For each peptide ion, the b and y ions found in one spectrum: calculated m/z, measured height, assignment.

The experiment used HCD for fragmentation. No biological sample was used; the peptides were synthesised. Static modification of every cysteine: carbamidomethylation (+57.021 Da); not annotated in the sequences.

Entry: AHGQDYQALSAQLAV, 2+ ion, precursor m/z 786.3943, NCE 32
118.086 (8) y1+ / 189.123 (24) y2+ / 209.103 (25) b2+ / 266.125 (5) b3+
302.207 (9) y3+ / 394.183 (9) b4+ / 400.670 (28) b7++ / 430.266 (3) y4+
436.188 (76) b8++ / 492.730 (36) b9++ / 509.210 (15) b5+ / 536.246 (41) b10++
571.765 (10) b11++ / 635.794 (12) b12++ / 672.274 (22) b6+ / 692.336 (18) b13++
800.332 (51) b7+ / 871.369 (100) b8+ / 984.453 (77) b9+ / 1071.485 (24) b10+
1142.522 (23) b11+ / 1270.581 (40) b12+ / 1383.665 (3) b13+

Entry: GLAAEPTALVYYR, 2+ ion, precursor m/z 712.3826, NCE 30
171.113 (15) b2+ / 175.119 (3) y1+ / 242.150 (27) b3+ / 313.187 (9) b4+
338.182 (2) y2+ / 442.230 (5) b5+ / 491.771 (13) y8++ / 501.246 (7) y3+
600.314 (7) y4+ / 713.398 (6) y5+ / 784.435 (5) y6+ / 885.483 (5) y7+
982.536 (100) y8+ / 1111.578 (15) y9+ / 1182.615 (9) y10+ / 1253.652 (4) y11+

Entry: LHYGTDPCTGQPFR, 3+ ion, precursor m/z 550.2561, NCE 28
175.119 (11) y1+ / 210.124 (12) y3++ / 251.150 (37) b2+ / 322.187 (4) y2+
344.158 (3) b6++ / 353.188 (4) y6++ / 392.685 (9) b7++ / 414.214 (14) b3+
419.240 (85) y3+ / 433.203 (1) y7++ / 471.235 (3) b4+ / 481.729 (39) y8++
523.224 (5) b9++ / 547.299 (17) y4+ / 551.735 (1) b10++ / 572.283 (5) b5+
604.320 (76) y5+ / 615.764 (2) b11++ / 687.310 (100) b6+ / 705.368 (82) y6+
784.362 (11) b7+ / 865.398 (15) y7+ / 944.393 (13) b8+ / 962.451 (4) y8+
1102.462 (3) b10+ / 1230.521 (2) b11+

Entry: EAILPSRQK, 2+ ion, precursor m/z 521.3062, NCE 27
147.113 (2) y1+ / 201.087 (18) b2+ / 308.182 (8) y5++ / 314.171 (36) b3+
364.724 (9) y6++ / 421.266 (9) y7++ / 427.255 (5) b4+ / 456.785 (5) y8++
518.305 (2) y4+ / 615.357 (100) y5+ / 728.441 (26) y6+ / 841.525 (7) y7+
895.500 (2) b8+

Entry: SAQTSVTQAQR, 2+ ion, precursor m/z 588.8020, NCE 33
159.076 (24) b2+ / 175.119 (10) y1+ / 287.135 (13) b3+ / 303.178 (9) y2+
374.215 (15) y3+ / 388.183 (9) b4+ / 502.273 (21) y4+ / 603.321 (82) y5+
702.389 (37) y6+ / 789.421 (91) y7+ / 890.469 (100) y8+ / 1018.528 (12) y9+

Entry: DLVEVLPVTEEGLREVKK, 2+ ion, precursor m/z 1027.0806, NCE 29
147.113 (4) y1+ / 229.118 (47) b2+ / 275.208 (11) y2+ / 328.187 (53) b3+
374.276 (4) y3+ / 457.229 (100) b4+ / 556.298 (83) b5+ / 659.420 (2) y5+
669.382 (19) b6+ / 692.893 (45) y12++ / 749.435 (23) y13++ / 798.970 (13) y14++
829.525 (9) y7+ / 863.491 (15) y15++ / 913.025 (11) y16++ / 958.568 (6) y8+
969.567 (9) y17++ / 1087.611 (6) y9+ / 1188.658 (11) y10+ / 1287.727 (4) y11+
1384.779 (94) y12+ / 1497.864 (11) y13+

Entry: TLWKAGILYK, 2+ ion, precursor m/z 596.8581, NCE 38
147.113 (79) y1+ / 215.139 (38) b2+ / 310.176 (85) y2+ / 396.753 (8) y7++
423.260 (38) y3+ / 489.792 (16) y8++ / 536.344 (8) y4+ / 546.334 (9) y9++
593.366 (37) y5+ / 657.372 (19) b6+ / 664.403 (100) y6+ / 792.498 (87) y7+
978.577 (62) y8+